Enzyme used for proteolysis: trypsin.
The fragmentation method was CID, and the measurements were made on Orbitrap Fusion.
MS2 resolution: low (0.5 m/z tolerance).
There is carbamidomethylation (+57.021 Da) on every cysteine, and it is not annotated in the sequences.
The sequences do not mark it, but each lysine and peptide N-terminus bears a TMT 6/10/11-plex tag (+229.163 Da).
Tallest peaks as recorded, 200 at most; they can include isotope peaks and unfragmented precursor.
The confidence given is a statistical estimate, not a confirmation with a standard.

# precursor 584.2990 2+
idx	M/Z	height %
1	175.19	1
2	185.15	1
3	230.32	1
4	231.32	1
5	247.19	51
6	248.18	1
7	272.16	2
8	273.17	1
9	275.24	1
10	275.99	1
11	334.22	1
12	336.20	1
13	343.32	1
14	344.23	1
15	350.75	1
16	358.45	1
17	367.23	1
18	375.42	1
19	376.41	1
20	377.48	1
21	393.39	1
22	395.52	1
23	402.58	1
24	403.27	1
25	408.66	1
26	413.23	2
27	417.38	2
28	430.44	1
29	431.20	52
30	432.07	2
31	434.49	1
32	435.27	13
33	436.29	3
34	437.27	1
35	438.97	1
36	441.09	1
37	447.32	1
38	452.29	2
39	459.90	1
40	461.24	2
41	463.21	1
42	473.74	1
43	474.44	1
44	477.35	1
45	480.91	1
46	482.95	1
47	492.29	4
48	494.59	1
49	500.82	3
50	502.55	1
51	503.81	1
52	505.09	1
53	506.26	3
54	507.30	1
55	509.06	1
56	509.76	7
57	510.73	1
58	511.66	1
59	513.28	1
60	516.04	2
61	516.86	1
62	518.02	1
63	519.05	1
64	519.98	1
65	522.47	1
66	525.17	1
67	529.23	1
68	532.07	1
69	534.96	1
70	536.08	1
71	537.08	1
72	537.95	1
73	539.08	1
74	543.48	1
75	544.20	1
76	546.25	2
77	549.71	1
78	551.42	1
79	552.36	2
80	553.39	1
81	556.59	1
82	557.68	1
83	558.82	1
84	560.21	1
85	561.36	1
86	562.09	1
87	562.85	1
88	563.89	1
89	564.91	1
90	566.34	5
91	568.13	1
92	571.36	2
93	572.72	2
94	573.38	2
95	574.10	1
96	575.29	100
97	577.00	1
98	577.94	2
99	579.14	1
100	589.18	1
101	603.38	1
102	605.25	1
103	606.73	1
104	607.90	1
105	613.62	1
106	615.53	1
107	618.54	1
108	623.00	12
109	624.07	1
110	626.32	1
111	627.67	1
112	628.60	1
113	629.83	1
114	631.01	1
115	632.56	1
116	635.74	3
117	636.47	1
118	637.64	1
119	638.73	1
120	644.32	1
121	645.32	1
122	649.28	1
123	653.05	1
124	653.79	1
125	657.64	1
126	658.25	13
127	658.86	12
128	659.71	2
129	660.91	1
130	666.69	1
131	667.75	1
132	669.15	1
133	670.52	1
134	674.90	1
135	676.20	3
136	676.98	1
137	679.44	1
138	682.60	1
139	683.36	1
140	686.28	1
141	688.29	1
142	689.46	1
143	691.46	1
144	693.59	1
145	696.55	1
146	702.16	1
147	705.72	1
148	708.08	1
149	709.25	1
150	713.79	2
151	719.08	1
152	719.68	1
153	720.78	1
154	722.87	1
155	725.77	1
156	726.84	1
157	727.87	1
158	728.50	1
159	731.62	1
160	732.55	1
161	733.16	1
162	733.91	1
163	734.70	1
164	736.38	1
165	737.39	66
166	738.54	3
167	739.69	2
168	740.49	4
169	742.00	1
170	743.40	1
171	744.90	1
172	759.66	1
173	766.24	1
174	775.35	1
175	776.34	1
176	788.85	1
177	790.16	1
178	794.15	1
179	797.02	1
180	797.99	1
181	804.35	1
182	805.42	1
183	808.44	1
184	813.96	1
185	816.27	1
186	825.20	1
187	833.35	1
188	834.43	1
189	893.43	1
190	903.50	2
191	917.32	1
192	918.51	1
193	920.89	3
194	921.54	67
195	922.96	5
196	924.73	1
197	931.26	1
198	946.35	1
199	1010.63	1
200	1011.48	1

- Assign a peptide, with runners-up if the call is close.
  - YVSGTPSPM, 98%

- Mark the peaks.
  y2 +PM (247.19), y4 +PS (431.20), y7 +SGT (676.20), b2 +YV (492.29), b5 +SGT (737.39), b7 +PS (921.54), y6-H2O (571.36), y7-H2O (658.25), p-H2O^2 (575.29), y4 M+1 (432.07), b5 M+1 (738.54)

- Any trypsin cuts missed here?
  No missed sites.